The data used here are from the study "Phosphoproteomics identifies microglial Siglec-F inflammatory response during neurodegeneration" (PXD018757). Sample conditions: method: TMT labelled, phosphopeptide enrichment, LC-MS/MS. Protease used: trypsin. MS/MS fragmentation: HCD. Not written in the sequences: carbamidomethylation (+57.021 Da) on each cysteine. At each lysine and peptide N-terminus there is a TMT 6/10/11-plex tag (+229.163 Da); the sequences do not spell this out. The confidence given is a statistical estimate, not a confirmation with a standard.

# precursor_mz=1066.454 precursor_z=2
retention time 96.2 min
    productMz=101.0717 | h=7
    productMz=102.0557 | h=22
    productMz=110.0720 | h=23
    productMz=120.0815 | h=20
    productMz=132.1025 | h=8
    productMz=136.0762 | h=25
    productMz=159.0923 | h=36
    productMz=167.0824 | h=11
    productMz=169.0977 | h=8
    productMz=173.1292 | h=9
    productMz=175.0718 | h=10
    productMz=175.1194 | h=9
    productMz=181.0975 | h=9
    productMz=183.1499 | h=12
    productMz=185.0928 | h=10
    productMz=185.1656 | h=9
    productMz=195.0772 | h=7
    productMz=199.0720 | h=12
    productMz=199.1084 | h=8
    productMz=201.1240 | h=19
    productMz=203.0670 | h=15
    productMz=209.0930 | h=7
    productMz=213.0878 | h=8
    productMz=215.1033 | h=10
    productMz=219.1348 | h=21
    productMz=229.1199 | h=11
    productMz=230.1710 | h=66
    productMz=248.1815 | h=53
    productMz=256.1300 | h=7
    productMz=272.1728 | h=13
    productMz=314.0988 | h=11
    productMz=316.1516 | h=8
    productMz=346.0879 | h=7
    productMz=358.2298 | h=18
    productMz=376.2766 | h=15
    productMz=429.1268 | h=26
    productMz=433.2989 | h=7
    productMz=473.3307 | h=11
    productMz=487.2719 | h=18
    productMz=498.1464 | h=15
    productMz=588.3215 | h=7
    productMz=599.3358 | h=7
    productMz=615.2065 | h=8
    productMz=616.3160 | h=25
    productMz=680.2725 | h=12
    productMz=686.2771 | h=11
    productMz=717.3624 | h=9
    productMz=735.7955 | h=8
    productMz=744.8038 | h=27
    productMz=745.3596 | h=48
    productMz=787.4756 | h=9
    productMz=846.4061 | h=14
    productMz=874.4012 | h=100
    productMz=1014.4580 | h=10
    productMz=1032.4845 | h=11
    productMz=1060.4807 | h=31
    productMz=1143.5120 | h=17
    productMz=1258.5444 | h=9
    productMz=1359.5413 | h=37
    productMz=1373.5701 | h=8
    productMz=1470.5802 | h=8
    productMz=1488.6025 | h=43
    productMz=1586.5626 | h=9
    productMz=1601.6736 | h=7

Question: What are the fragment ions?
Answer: y1 +L 132.1025 | y2 +S 219.1348 | b1 +Q 358.2298 | b2 +E 487.2719 | b3 +E 616.3160 | b4 +E 745.3596 | b5 +E 874.4012 | b6 +W 1060.4807 | y2-H2O 201.1240 | y3-H2O 316.1516 | b7-H3PO4 1143.5120 | b8-H3PO4 1258.5444 | b9-H3PO4 1373.5701 | b10-H3PO4 1488.6025 | b11-H3PO4 1601.6736 | a3 588.3215 | a4 717.3624 | a5 846.4061 | a6 1032.4845 | int DDD 346.0879 | Imm-Q 101.0717 | Imm-E 102.0557 | Imm-W 159.0923 | whole tag 230.1710

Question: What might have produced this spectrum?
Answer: {"QEEEEWT[+79.9663]DDDLVDSL": 0.99}